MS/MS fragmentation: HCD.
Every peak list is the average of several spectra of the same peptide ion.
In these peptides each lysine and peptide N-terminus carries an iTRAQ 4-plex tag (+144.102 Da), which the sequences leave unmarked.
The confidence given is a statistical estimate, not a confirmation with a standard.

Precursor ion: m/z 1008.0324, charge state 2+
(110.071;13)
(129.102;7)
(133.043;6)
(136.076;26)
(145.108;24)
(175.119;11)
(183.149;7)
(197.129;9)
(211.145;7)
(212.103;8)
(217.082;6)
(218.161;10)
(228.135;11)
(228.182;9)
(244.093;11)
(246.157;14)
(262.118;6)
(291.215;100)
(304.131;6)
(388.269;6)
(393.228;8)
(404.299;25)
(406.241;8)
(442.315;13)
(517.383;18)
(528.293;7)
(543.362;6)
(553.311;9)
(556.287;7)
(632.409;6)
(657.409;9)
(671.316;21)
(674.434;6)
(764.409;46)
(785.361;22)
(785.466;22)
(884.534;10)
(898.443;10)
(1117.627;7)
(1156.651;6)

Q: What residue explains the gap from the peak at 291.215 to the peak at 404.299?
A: Spacing 113.084 -> leucine or isoleucine (L/I), residue mass 113.084.

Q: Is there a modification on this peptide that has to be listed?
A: None.

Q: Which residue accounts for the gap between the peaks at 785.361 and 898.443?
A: Peak-to-peak difference 113.082; matches leucine or isoleucine (L/I), residue mass 113.084.

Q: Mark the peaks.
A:
y1 +K: 291.215
y2 +L: 404.299
y3 +L: 517.383
y4 +D: 632.409
y8: 1117.627
b1 +T: 246.157
b2 +F: 393.228
b3 +Y: 556.287
b4 +D: 671.316
b5 +N: 785.361
b6 +I: 898.443
a1: 218.161
a3: 528.293
int. NI: 228.135
int. EN: 244.093
imm Y: 136.076
tag ion: 145.108

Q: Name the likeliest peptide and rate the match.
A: TFYDNILENEDLLK
How sure: secure, 99%

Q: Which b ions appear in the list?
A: b1, b2, b3, b4, b5 and b6.

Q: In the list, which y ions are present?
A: y1, y2, y3, y4 and y8.